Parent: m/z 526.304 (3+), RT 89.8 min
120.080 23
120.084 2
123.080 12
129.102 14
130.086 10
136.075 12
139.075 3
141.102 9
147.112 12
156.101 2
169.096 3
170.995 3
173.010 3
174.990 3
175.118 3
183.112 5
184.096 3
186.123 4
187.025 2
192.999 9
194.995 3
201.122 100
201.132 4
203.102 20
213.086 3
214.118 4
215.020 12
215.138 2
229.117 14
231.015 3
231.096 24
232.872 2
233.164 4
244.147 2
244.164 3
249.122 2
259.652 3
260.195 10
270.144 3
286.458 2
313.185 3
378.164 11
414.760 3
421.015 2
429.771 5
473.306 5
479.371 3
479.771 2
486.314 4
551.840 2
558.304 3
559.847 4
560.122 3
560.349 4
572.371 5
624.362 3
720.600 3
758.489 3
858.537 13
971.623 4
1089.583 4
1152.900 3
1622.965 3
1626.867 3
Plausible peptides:
* DLTEFLTK(cam)VNVLK: more likely than not, 75%
Measured neutral mass: 1575.890 Da
Fragment assignments: 120.080 [F immonium], 129.102 [y1-H2O], 130.086 [y1-NH3], 147.112 [y1], 186.123 [int(VN-CO)], 201.122 [a2], 203.102 [int(TE-CO)], 213.086 [int(TE-H2O)], 214.118 [int(VN)], 215.138 [int(LT)], 229.117 [b2], 231.096 [int(TE)], 260.195 [y2], 313.185 [int(VNV)], 378.164 [int(TEF)], 429.771 [y7^2], 473.306 [y4], 486.314 [y8^2], 559.847 [y9^2], 560.349 [y9^2+i], 572.371 [y5], 624.362 [y10^2], 858.537 [y7], 971.623 [y8]

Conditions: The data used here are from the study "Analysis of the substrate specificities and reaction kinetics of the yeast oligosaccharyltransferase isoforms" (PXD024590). Sample organism: Saccharomyces cerevisiae. Recorded for this sample: strain: BY4742 derivative; material: purified oligosaccharyltransferase complex; genotype: OST3 complex only (ost6 deletion, OST3 overexpression, OST4-1D4 tag); extract: tryptic peptides, EndoH deglycosylated. Digestion of the proteins employed trypsin. Instrument used: Q Exactive. Fragmentation used: HCD.